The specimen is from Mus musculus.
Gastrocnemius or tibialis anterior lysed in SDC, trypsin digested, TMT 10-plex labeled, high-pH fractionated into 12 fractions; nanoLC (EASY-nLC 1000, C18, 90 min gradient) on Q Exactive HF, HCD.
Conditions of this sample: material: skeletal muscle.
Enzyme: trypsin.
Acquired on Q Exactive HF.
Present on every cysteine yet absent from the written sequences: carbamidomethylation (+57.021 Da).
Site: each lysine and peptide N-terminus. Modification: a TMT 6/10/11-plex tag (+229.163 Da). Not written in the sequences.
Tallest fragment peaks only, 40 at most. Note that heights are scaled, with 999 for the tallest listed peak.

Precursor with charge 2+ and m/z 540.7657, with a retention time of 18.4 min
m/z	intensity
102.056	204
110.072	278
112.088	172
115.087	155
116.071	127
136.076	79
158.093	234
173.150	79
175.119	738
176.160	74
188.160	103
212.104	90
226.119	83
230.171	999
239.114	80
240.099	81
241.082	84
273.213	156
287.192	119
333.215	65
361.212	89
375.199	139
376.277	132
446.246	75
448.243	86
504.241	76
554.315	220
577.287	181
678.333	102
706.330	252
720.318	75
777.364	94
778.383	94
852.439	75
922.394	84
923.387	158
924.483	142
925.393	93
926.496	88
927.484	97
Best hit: MSEEAER (98%)
Calculated mass: 1079.5120 Da
Error: +4.5 ppm
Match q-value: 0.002
Peaks accounted for: {"y1": 175.119, "y3": 375.199, "y4": 504.241, "y6": 720.318, "b1": 361.212, "b2": 448.243, "b3": 577.287, "b4": 706.330, "b5": 777.364, "y1-NH3": 158.093, "a1": 333.215, "a4": 678.333, "immonium E": 102.056, "immonium R-NH3": 112.088, "whole tag": 230.171}